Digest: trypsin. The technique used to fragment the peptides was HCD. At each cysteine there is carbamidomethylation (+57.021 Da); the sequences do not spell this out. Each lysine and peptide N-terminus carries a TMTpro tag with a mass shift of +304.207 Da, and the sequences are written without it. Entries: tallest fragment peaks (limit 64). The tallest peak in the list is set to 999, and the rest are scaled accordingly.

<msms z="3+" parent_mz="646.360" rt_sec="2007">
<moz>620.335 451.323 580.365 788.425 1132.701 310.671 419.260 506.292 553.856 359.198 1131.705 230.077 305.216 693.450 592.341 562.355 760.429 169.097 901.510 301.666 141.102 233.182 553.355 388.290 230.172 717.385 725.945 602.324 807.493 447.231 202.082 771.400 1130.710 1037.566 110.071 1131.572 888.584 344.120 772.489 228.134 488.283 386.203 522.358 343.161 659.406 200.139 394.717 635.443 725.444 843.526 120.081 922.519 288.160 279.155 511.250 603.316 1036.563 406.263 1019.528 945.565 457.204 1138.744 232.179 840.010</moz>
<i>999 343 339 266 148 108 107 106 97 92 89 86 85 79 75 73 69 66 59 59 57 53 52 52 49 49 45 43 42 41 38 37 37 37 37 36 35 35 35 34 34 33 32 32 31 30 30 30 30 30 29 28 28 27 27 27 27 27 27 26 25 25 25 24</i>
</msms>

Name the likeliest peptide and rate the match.
NSNPALNDNLEK, 0.99

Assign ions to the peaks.
141.10 int. PA-CO, 169.10 int. PA, 200.14 int. LN-CO, 202.08 int. SN, 228.13 int. LN, 230.08 int. ND, 305.22 intact tag, 343.16 int. LND, 344.12 int. NDN, 419.26 b1, 451.32 y1, 457.20 int. LNDN, 488.28 b2-H2O, 506.29 b2, 511.25 int. PALND, 562.36 y2-H2O, 580.37 y2, 592.34 a3, 602.32 b3-H2O, 620.34 b3, 693.45 y3, 717.39 b4, 760.43 a5, 771.40 b5-NH3, 788.43 b5, 807.49 y4, 901.51 b6, 922.52 y5, 1019.53 y6-NH3, 1036.56 y6

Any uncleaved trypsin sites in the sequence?
It has none.

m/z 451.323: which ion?
At m/z 451.323: y1, corresponding to the last residue (K), charge 1+.